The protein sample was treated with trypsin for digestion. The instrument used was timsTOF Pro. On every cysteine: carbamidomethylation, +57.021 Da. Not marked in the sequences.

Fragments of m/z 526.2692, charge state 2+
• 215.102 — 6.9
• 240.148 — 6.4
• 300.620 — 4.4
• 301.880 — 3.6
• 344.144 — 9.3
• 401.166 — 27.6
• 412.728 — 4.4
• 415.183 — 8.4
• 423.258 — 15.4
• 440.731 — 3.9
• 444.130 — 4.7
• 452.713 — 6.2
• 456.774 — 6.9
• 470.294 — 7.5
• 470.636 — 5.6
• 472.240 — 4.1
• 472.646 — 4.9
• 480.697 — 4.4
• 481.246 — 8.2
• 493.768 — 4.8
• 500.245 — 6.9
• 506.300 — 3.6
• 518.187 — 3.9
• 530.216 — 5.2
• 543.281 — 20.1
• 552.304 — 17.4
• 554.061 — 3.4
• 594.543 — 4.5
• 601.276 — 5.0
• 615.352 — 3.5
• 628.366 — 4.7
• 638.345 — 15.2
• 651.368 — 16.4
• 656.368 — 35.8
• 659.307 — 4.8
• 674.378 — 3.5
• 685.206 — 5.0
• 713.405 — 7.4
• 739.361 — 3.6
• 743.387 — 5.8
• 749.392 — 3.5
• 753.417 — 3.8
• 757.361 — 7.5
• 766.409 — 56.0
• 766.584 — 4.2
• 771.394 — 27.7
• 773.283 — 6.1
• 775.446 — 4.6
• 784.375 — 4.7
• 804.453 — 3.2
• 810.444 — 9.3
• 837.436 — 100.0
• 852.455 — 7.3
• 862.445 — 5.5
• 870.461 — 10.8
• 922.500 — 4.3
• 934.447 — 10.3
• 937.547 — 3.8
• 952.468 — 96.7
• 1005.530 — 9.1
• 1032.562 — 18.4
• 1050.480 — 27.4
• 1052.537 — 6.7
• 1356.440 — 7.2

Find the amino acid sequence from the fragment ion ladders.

The neutral mass of the precursor (m/z 526.2692, 2+) is 1050.524 Da.

In the y series, reading runs from the C-terminus and begins at water plus a proton (19.018):
y 423.258: +404.240 = residues left unassigned
y 552.304: +129.046 = E
y 651.368: +99.064 = V
y 766.409: +115.041 = D
y 837.436: +71.027 = A
y 952.468: +115.032 = D
Remainder from the last y ion to MH+: 99.06 = V

b series, read from the N-terminus, beginning at a proton (1.007):
b2 215.102: +214.095 = a gap (could be D + V, in either order)
b 401.166: +186.064 = a gap (could be W, or A + D, or E + G, in either order)
b 500.245: +99.079 = V
b 870.461: +370.216 = residues left unassigned
Last b ion to MH+ minus water: 163.06 = Y

b 870.461 plus y 423.258 differs from the neutral mass plus two protons by 241.18 = a gap (could be K + L/I, in either order)

These singly charged ions give only part of the sequence: VDADVE<241.18>Y.

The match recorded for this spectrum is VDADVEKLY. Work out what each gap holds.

KL accounts for the 241.18 gap (calc. 241.179).
Peptide mass: 1050.523 Da (calculated).

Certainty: 0.99
Labelled peaks: {"y7": 837.436, "y8": 952.468, "y6": 766.409, "b4": 401.166, "y4": 552.304, "y5": 651.368, "y3": 423.258, "b8": 870.461, "y8-H2O": 934.447, "internal DVE": 344.144, "internal ADVE": 415.183, "b7": 757.361, "internal VEKL": 470.294, "b8-H2O": 852.455, "b5": 500.245, "b2": 215.102, "a5": 472.240, "b7-H2O": 739.361}